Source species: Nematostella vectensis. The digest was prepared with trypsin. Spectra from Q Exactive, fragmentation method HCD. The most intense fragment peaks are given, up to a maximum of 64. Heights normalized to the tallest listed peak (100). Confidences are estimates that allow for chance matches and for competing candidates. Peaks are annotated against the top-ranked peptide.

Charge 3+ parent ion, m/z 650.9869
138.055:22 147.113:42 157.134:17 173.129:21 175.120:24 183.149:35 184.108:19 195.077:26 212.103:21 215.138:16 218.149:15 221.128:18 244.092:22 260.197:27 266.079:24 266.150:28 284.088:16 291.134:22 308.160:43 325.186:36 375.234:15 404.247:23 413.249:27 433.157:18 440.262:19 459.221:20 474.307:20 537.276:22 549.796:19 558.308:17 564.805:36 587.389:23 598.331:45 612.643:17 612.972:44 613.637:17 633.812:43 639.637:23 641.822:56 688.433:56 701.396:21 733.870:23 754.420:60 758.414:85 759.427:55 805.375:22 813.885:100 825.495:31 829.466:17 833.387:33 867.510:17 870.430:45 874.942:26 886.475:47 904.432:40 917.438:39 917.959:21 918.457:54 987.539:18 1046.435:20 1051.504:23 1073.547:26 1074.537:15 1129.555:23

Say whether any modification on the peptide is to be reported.
Yes, carbamidomethylation on C4.

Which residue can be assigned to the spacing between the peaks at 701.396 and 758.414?
The difference is 57.018, which corresponds to glycine (G), residue mass 57.021.

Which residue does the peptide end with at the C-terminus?
Lysine (K).

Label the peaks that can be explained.
147.113 y1 +K | 260.197 y2 +L | 701.396 y7 | 758.414 y8 +G | 886.475 y10 +GA | 1129.555 y12 +DQ | 633.812 y13^2+ +H | 733.870 y15^2+ +SI | 813.885 y16^2+ +C[Carbamidomethyl] | 870.430 y17^2+ +I | 612.972 y18^3+ +P | 212.103 b2 +NP | 325.186 b3 +I | 195.077 b2-17 | 308.160 b3-17 | 184.108 a2

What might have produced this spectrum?
NPIC[Carbamidomethyl]SIHDQGAGGNGNVLK (confident)